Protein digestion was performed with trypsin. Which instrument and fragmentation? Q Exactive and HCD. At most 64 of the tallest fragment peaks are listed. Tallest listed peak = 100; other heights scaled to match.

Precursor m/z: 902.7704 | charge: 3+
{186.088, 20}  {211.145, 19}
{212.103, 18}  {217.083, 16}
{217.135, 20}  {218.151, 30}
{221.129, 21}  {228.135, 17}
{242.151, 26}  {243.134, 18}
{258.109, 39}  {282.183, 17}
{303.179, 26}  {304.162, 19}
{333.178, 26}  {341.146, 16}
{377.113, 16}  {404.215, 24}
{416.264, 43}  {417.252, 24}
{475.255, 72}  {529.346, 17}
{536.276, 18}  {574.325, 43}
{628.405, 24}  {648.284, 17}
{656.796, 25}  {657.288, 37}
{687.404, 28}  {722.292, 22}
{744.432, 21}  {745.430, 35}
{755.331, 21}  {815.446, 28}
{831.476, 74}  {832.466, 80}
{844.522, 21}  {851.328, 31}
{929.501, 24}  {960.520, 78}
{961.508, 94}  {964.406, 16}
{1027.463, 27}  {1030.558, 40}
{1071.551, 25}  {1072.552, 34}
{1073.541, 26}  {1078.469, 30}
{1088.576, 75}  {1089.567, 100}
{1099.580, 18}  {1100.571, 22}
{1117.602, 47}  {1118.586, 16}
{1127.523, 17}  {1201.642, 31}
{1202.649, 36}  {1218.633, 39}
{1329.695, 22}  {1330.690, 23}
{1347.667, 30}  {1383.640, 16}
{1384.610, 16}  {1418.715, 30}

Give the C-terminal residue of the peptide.
K = lysine.

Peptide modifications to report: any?
Yes, it has carbamidomethylation on C3.

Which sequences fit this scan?
TDC(+57.02)TMLEINPLAETSTNQLVAADAK
Match probability: 0.99

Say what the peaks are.
y2 at 218.151 | y3 at 333.178 | y4 at 404.215 | y5 at 475.255 | y6 at 574.325 | y7 at 687.404 | y9 at 929.501 | y10 at 1030.558 | y11 at 1117.602 | y12 at 1218.633 | y13 at 1347.667 | y14 at 1418.715 | b2 at 217.083 | b3 at 377.113 | b6 at 722.292 | b7 at 851.328 | b8 at 964.406 | b9 at 1078.469 | y11-H2O at 1099.580 | y11-NH3 at 1100.571 | internal VAA at 242.151 | internal AAD at 258.109 | internal PLA at 282.183

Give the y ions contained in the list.
y2, y3, y4, y5, y6, y7, y9, y10, y11, y12, y13 and y14.

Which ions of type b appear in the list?
b2, b3, b6, b7, b8 and b9.

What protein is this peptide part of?
Succinate--CoA ligase [ADP-forming] subunit beta, mitochondrial (At2g20420, O82662, Arabidopsis thaliana), residues 225 to 249; it is shared, with other genes numbering 2.

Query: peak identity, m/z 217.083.
At m/z 217.083 the ion is b2, which denotes the first 2 residues (TD), charge 1+.